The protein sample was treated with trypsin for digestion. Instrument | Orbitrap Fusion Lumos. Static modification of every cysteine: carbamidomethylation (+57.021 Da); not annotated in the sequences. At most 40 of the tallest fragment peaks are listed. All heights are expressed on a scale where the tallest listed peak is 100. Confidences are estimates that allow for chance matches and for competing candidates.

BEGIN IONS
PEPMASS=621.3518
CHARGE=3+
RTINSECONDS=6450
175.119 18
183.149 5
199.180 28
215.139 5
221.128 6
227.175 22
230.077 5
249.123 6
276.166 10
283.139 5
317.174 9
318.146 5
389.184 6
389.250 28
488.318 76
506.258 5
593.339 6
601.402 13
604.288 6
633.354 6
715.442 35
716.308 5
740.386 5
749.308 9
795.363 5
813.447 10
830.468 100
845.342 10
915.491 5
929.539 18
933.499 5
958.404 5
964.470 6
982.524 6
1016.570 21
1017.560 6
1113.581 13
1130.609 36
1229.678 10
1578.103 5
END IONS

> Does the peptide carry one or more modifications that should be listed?
No modifications to list.

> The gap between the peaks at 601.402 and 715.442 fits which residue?
The gap equals 114.040 and corresponds to asparagine (N), which has a residue mass of 114.043.

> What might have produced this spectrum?
LLASTFVNSVDNIVLTR, secure

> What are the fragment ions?
y1 = 175.119 | y2 = 276.166 | y3 = 389.250 | y4 = 488.318 | y5 = 601.402 | y6 = 715.442 | y7 = 830.468 | y8 = 929.539 | y9 = 1016.570 | y10 = 1130.609 | y11 = 1229.678 | b2 = 227.175 | b6 = 633.354 | b9 = 933.499 | y7-17 = 813.447 | y10-17 = 1113.581 | b9-18 = 915.491 | a2 = 199.180 | int. LT = 215.139 | int. TF-28 = 221.128 | int. DN = 230.077 | int. TF = 249.123